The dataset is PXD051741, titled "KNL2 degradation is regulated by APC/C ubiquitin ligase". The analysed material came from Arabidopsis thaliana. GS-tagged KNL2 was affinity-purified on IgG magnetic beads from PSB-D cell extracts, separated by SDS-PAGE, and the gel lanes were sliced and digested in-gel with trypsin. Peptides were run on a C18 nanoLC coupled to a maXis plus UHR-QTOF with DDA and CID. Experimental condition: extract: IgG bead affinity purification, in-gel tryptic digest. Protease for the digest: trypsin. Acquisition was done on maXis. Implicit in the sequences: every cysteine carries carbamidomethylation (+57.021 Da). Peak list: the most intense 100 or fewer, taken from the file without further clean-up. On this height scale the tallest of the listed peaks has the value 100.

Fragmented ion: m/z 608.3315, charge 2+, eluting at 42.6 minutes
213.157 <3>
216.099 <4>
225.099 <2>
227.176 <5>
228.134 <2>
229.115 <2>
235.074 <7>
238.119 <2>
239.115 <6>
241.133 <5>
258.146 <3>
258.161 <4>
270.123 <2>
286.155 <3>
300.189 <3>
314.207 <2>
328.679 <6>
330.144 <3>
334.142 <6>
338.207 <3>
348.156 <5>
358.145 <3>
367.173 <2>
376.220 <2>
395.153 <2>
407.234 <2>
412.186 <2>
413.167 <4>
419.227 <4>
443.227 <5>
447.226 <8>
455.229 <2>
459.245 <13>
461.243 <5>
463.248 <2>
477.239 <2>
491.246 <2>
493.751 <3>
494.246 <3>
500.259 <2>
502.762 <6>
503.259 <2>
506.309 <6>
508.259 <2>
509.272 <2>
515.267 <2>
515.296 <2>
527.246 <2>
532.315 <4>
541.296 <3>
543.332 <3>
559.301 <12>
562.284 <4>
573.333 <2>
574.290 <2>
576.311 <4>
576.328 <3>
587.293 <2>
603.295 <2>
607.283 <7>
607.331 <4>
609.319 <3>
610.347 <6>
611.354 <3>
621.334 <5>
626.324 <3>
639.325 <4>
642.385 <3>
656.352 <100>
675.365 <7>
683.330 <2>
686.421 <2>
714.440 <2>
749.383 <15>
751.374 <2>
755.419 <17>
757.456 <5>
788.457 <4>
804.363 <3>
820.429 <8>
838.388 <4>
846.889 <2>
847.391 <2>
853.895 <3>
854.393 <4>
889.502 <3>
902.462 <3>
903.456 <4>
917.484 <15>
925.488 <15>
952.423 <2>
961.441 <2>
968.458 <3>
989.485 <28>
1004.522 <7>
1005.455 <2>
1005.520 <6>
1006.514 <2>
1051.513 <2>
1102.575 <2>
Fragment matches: b2 = 227.176, b3 = 314.207, y5^2+ = 328.679, int(SM(ox)V) = 334.142, int(LSM(ox)) = 348.156, int(LSM(ox)V) = 447.226, b4 = 461.243, y4 = 559.301, y5-NH3 = 639.325, y5 = 656.352, y6 = 755.419, y7 = 902.462, y8-CH4SO = 925.488, y8 = 989.485, y9 = 1102.575
Candidates, best first:
* ILSM(ox)VPPWTR	near certain
Theoretical neutral mass: 1214.6482 Da
Matched intensity: 41%
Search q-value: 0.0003
Measured neutral mass: 1214.648 Da
Order not fixed by the main ion series: P7-R10
Probably co-isolated: VLSPAQDALFR [z=2] - b3 = 300.189, y4 = 506.309, y5 = 621.334, y7 = 820.429, y8 = 917.484, y9 = 1004.522